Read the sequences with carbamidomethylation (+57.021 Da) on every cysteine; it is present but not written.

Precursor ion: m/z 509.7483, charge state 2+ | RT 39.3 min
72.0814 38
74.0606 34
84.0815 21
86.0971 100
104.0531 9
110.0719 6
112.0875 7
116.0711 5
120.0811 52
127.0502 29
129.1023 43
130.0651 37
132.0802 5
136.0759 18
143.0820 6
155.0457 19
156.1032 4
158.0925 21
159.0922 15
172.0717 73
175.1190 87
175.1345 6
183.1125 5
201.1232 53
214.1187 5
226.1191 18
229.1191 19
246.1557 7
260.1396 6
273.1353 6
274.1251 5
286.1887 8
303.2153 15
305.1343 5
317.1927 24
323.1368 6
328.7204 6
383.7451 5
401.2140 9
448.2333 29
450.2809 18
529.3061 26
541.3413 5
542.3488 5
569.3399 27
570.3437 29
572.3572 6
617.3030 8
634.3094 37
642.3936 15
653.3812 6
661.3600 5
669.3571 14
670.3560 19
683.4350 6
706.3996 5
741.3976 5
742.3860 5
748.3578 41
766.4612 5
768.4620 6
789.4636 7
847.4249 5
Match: GNVNWMAAR
Confidence in the match: 99%
PTMs: none; Theoretical neutral mass: 1017.4814 Da; Share of listed intensity explained: 35%; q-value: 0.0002; Order taken from the database: G1-N2
Fragment matches:
72.0814 38 immonium V
74.0606 34 ?
84.0815 21 ?
86.0971 100 ?
104.0531 9 immonium M
110.0719 6 ?
112.0875 7 immonium R-NH3
116.0711 5 ?
120.0811 52 ?
127.0502 29 ?
129.1023 43 ?
130.0651 37 ?
132.0802 5 ?
136.0759 18 ?
143.0820 6 ?
155.0457 19 b2-NH3
156.1032 4 ?
158.0925 21 y1-NH3
159.0922 15 immonium W
172.0717 73 b2
175.1190 87 y1
175.1345 6 ?
183.1125 5 ?
201.1232 53 ?
214.1187 5 ?
226.1191 18 ?
229.1191 19 ?
246.1557 7 y2
260.1396 6 ?
273.1353 6 ?
274.1251 5 ?
286.1887 8 ?
303.2153 15 ?
305.1343 5 ?
317.1927 24 y3
323.1368 6 ?
328.7204 6 ?
383.7451 5 ?
401.2140 9 ?
448.2333 29 y4
450.2809 18 ?
529.3061 26 ?
541.3413 5 ?
542.3488 5 ?
569.3399 27 ?
570.3437 29 ?
572.3572 6 ?
617.3030 8 ?
634.3094 37 y5
642.3936 15 ?
653.3812 6 ?
661.3600 5 ?
669.3571 14 ?
670.3560 19 ?
683.4350 6 ?
706.3996 5 ?
741.3976 5 ?
742.3860 5 ?
748.3578 41 y6
766.4612 5 ?
768.4620 6 ?
789.4636 7 ?
847.4249 5 y7

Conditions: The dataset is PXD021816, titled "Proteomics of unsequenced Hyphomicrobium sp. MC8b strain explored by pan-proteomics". Origin (species): Hyphomicrobium sp. MC8b. Conditions of this sample: strain: MC8b; material: cells; medium: mineral minimal medium; time: exponential phase; genome: PRJEB40967. Protease: trypsin. The spectra were recorded on Q Exactive HF.